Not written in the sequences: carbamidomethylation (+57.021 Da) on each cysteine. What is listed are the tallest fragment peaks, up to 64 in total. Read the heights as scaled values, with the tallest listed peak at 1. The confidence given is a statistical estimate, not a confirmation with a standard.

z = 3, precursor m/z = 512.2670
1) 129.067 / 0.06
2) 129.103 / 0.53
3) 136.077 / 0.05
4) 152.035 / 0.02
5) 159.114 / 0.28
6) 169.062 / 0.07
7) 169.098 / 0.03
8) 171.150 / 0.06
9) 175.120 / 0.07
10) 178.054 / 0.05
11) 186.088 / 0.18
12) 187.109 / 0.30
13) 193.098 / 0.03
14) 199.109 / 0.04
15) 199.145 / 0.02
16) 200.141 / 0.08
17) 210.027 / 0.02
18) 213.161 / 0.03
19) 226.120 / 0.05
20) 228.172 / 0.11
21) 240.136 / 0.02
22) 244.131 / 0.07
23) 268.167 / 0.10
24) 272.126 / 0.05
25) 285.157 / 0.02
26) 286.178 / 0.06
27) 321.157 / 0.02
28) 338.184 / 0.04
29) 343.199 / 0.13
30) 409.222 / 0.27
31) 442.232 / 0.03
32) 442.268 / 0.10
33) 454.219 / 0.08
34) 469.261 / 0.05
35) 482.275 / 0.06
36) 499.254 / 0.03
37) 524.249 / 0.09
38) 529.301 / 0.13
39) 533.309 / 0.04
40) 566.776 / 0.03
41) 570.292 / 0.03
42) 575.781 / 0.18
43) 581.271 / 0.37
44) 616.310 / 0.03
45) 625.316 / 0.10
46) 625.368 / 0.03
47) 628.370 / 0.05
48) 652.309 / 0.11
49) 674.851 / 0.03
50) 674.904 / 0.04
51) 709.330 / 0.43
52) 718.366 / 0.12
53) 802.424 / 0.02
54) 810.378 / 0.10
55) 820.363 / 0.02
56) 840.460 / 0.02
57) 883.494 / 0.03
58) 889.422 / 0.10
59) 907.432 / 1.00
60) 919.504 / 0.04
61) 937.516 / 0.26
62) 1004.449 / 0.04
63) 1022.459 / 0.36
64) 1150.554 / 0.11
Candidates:
* VSVVKDPTGAGDAYR	0.99
PTMs: none
Mass error: +0.3 ppm
Intensity explained: 73%
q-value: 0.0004
Species: Kuenenia stuttgartiensis
Residues the ladder does not order: none
Fragment ions: y9 907.432, y7 709.330, y5 581.271, y10 1022.459, b2 187.109, a2 159.114, y3 409.222, y11^2 575.781, int. VKD 343.199, y14^2 718.366, int. VK 228.172, y6 652.309, y11 1150.554, y12^2 625.316, b3-H2O 268.167, y9-H2O 889.422, y8 810.378, int. VVKD 442.268, y4 524.249, y9^2 454.219, int. KD 244.131, y1 175.120, int. VV-CO 171.150, int. GA 129.067, b3 286.178, b6 628.370, imm Y 136.077, y2 338.184, y10-H2O 1004.449, int. PT 199.109, b9 883.494, b2-H2O 169.098, y13^2 674.851, y11-H2O^2 566.776, int. KDPT 442.232, y12-H2O^2 616.310, y2-NH3 321.157, int. VV 199.145
Looks chimeric with: GQVLAKPGSITPHTK (3+), giving b2 186.088, b3 285.157, y4 482.275, y8 840.460, y9 937.516

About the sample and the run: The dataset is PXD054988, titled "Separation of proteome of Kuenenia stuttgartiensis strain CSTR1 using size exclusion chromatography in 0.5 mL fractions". Taxonomy: Candidatus Kuenenia stuttgartensis. Conditions of this sample: run type: fraction series; strain: CSTR1; material: cell extract; extract: size exclusion fraction F18 (0.5 mL); fraction: F18. The digest was prepared with trypsin. Instrument used: Orbitrap Fusion. Fragmentation used: HCD.